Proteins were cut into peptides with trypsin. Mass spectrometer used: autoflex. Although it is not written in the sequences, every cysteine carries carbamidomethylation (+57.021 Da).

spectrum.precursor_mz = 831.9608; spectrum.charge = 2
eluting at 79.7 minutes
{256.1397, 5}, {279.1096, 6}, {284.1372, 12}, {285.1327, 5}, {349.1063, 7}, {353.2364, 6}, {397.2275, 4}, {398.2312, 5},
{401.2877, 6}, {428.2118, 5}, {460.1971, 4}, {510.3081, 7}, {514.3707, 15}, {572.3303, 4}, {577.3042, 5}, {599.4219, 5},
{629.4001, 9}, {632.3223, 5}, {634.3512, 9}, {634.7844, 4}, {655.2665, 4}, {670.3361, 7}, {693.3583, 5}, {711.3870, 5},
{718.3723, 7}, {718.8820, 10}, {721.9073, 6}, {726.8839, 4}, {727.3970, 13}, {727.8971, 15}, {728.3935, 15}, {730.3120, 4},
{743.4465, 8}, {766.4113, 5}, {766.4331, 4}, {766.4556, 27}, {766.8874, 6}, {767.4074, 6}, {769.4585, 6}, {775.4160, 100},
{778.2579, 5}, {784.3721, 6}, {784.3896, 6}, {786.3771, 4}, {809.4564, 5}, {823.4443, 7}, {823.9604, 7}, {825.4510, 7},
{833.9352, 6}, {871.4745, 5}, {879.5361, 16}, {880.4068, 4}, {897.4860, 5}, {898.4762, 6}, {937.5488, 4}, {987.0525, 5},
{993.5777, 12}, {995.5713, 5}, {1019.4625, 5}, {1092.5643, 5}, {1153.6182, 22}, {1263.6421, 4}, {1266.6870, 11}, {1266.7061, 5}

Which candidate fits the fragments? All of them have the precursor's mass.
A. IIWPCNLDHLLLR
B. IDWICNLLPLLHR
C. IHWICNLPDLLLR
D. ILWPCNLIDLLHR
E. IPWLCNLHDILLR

Select E (IPWLCNLHDILLR).

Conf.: 99%
Identified fragments:
mz,ion
284.1372,internal PW
397.2275,b3
401.2877,y3
510.3081,b4
514.3707,y4
577.3042,y9++
629.4001,y5
670.3361,b5
718.3723,y11-NH3++
726.8839,y11++
766.4113,y12-H2O++
766.4556,y6
775.4160,y12++
784.3896,b6
823.4443,parent-NH3++
879.5361,y7
993.5777,y8
1153.6182,y9
1266.7061,y10